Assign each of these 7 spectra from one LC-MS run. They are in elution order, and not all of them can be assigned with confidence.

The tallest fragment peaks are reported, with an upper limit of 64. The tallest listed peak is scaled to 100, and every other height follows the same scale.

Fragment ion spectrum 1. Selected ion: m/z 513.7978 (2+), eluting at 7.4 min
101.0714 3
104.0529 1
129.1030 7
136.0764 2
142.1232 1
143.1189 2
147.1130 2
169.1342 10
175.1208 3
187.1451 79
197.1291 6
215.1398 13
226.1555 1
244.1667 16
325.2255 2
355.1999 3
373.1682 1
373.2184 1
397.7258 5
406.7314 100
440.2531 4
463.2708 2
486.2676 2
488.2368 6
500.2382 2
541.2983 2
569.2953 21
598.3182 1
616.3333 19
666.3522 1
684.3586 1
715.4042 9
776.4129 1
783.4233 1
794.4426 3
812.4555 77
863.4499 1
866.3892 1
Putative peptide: TIPVKDEPK
Match confidence: 0.99
Modified residues: none | Mass error: +5.2 ppm | Bonds covered: 7 of 8 | Protein: Adenylyl-sulfate reductase subunit alpha (aprA, A0A4P6HRV0)
Identified fragments:
147.1130	y(1)
244.1667	y(2)
488.2368	y(4)
616.3333	y(5)
715.4042	y(6)
812.4555	y(7)
406.7314	y(7)++
463.2708	y(8)++
215.1398	b(2)
783.4233	b(7)
129.1030	y(1)-H2O
226.1555	y(2)-H2O
355.1999	y(3)-H2O
598.3182	y(5)-H2O
794.4426	y(7)-H2O
397.7258	y(7)-H2O++
197.1291	b(2)-H2O
863.4499	b(8)-NH3
187.1451	a(2)
325.2255	PVK internal
440.2531	PVKD internal
569.2953	PVKDE internal
666.3522	PVKDEP internal

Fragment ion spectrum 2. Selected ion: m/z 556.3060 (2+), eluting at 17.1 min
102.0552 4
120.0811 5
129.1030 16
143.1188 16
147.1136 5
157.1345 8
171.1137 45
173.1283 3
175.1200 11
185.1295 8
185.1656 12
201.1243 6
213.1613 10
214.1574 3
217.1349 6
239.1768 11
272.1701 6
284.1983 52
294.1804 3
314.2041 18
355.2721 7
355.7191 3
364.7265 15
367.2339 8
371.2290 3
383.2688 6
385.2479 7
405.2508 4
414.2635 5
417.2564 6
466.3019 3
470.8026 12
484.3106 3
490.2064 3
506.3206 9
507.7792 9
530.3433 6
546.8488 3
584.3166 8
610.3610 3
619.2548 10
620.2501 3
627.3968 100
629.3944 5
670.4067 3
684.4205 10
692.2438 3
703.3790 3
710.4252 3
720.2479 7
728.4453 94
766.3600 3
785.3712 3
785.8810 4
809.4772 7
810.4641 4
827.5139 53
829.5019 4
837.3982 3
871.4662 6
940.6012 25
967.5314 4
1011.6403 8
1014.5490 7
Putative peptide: PPVDDELAKK
Match confidence: 0.45
Identified fragments:
147.1136	y(1)
1014.5490	y(9)
507.7792	y(9)++
294.1804	b(3)
766.3600	b(7)
837.3982	b(8)
129.1030	y(1)-H2O
102.0552	immonium E

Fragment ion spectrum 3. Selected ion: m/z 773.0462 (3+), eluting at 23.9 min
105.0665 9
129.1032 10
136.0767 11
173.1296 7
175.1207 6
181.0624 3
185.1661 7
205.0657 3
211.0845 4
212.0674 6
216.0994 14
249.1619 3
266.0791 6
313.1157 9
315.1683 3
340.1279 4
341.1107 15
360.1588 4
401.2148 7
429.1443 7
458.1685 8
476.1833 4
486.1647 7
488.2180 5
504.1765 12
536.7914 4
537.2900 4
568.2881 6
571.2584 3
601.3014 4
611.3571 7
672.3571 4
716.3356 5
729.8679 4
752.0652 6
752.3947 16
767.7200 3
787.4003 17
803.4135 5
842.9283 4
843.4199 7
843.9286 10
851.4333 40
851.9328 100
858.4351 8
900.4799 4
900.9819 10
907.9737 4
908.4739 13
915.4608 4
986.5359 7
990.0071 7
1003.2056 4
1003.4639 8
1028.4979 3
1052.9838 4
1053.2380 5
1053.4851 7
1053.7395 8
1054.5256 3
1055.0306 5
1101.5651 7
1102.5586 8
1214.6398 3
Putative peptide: GNGE(-h2o)YIPFDQIDKAPEEKER
Match confidence: 0.35
Identified fragments:
175.1207	y(1)
787.4003	y(6)
858.4351	y(7)
986.5359	y(8)
1101.5651	y(9)
1214.6398	y(10)
851.4333	y(14)++
907.9737	y(15)++
340.1279	b(4)
842.9283	y(14)-NH3++
211.0845	b(3)-H2O
212.0674	b(3)-NH3
486.1647	b(5)-NH3
315.1683	DKA internal
360.1588	PFD internal
488.2180	PFDQ internal
601.3014	PFDQI internal
716.3356	PFDQID internal
136.0767	immonium Y

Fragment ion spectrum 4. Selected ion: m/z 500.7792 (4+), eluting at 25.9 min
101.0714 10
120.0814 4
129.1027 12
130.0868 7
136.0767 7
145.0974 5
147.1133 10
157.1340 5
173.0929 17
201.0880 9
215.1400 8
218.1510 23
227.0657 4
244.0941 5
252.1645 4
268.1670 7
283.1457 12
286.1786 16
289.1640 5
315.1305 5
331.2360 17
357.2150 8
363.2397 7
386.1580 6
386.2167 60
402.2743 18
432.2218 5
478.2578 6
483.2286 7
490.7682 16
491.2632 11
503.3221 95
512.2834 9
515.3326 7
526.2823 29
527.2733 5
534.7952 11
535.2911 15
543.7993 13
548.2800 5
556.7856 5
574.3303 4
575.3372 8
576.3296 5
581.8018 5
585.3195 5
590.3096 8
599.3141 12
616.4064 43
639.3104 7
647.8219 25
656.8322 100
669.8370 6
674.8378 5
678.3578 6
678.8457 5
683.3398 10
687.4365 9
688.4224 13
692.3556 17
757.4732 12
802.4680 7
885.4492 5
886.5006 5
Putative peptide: EAAEKRAELAQDAITALAK as its M+1 isotope
Match confidence: 0.99
Modified residues: none | Bonds covered: 11 of 18 | Protein: Heat resistance protein YfdX1 (C3Y92_06055, A0A4P6HIE6)
Identified fragments:
147.1133	y(1)
218.1510	y(2)
331.2360	y(3)
402.2743	y(4)
503.3221	y(5)
252.1645	y(5)++
616.4064	y(6)
687.4365	y(7)
802.4680	y(8)
201.0880	b(2)
885.4492	b(8)
535.2911	b(10)++
599.3141	b(11)++
656.8322	b(12)++
692.3556	b(13)++
129.1027	y(1)-H2O
130.0868	y(1)-NH3
490.7682	b(9)-H2O++
526.2823	b(10)-H2O++
590.3096	b(11)-H2O++
647.8219	b(12)-H2O++
683.3398	b(13)-H2O++
173.0929	a(2)
215.1400	IT internal
244.0941	QD internal
268.1670	AIT-H2O internal
286.1786	AIT internal
315.1305	AQD internal
357.2150	AITA internal
101.0714	immonium Q

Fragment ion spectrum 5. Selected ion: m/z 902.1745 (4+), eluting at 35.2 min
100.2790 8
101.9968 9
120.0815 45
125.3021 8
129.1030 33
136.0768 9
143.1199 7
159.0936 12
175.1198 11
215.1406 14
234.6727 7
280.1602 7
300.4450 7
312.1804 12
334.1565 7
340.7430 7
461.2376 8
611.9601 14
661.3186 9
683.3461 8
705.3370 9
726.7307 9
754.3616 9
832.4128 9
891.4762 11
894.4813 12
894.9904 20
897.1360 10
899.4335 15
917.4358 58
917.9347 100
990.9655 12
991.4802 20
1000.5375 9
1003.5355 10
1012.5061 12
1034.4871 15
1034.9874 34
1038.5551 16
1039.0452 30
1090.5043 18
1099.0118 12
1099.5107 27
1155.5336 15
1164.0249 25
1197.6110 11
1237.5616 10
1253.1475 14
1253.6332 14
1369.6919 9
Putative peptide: EIKWFWGANFEESFPTEHGHYLSEEIEHR as its M+1 isotope
Match confidence: 0.65
Not ruled out: EIKWFWGAN(deam)FEESFPTEHGHYLSEEIEHR [0.20]
Protein: 4Fe-4S ferredoxin (C3Y92_18550, A0A4P6HSM4)
Identified fragments under the best match:
175.1198	y(1)
312.1804	y(2)
683.3461	y(5)
899.4335	y(7)
1012.5061	y(8)
917.4358	y(15)++
611.9601	y(15)+++
990.9655	y(16)++
1034.4871	y(17)++
1099.0118	y(18)++
1090.5043	y(18)-NH3++
215.1406	a(2)
120.0815	immonium F
136.0768	immonium Y
159.0936	immonium W
917.9347	y(15)++ isotope
1034.9874	y(17)++ isotope
1099.5107	y(18)++ isotope

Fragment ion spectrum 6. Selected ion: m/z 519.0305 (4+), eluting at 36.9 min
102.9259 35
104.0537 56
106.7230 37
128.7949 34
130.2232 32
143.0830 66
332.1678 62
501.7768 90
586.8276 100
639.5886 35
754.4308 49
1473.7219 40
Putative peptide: SMILPEMVGLTFAVHN(deam)GKK
Match confidence: 0.50
Identified fragments:
754.4308	y(7)
501.7768	y(9)++
586.8276	y(11)++
332.1678	b(3)
104.0537	immonium M

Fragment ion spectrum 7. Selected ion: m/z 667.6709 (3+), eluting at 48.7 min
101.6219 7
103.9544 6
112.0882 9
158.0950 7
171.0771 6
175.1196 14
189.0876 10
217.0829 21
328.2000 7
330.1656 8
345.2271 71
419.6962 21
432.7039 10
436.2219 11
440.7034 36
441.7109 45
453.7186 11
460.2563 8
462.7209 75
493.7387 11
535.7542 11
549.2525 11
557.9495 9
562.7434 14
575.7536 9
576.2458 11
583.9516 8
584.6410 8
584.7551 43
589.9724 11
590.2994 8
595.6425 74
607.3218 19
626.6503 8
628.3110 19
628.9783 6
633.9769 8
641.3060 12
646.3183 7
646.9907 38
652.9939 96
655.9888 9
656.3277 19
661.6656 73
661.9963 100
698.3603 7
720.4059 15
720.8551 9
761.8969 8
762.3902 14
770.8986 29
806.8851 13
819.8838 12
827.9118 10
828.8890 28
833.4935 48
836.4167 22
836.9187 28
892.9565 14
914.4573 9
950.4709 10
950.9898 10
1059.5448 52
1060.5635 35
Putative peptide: TDLMGLVREDLIFDLGR with a potassium ion in place of a proton (+37.956 Da) (unlocalised)
Match confidence: 0.90
Protein: Adenylyl-sulfate reductase subunit alpha (aprA, A0A4P6HRV0)
Identified fragments:
175.1196	y(1)
345.2271	y(3)
460.2563	y(4)
607.3218	y(5)
720.4059	y(6)
833.4935	y(7)
493.7387	y(8)++
770.8986	y(13)++
836.4167	y(14)++
557.9495	y(14)+++
892.9565	y(15)++
595.6425	y(15)+++
950.4709	y(16)++
217.0829	b(2)
330.1656	b(3)
584.7551	b(10)++
641.3060	b(11)++
828.8890	b(14)++
158.0950	y(1)-NH3
328.2000	y(3)-NH3
590.2994	y(5)-NH3
549.2525	y(9)-H2O++
761.8969	y(13)-H2O++
762.3902	y(13)-NH3++
827.9118	y(14)-NH3++
575.7536	b(10)-H2O++
576.2458	b(10)-NH3++
819.8838	b(14)-H2O++
189.0876	a(2)
661.6656	precursor-H2O+++
661.9963	precursor-NH3+++
112.0882	immonium R-NH3
836.9187	y(14)++ isotope

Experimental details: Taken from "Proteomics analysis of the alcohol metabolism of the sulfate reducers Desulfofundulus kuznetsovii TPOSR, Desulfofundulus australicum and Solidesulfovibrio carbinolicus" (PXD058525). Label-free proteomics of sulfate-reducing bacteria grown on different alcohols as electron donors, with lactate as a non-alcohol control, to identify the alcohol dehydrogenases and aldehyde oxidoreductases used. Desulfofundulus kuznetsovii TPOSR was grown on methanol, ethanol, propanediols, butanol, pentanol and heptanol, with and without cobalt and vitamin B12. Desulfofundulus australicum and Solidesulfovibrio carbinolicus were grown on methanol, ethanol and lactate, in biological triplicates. Sample conditions: material: cells; genotype: wild type; treatment: electron donor: ethanol; dose: 20 mM; medium: sulfate basal medium with cobalt and vitamin B12; time: mid-exponential phase. Digestion protease: trypsin. Fragment spectra were generated by HCD and measured on Orbitrap Exploris 480.